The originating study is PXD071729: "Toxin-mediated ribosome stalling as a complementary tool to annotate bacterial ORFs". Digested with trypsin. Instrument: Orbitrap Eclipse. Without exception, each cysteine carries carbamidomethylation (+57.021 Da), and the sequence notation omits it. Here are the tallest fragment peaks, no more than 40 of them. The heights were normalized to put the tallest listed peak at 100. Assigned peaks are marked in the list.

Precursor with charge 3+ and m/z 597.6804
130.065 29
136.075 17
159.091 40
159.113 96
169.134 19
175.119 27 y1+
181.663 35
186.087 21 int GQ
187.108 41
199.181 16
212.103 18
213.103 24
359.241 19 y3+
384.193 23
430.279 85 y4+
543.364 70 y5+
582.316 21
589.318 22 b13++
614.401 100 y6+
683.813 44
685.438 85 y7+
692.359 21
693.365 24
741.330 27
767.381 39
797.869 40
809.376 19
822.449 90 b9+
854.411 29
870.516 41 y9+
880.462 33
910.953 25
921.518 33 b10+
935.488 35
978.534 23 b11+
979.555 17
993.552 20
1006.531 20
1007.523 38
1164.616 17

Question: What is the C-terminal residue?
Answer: Arginine [R].

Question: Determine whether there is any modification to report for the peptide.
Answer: No modification to report.

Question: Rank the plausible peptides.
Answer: VLIHSGTGGVGQAAIAIAR (99%)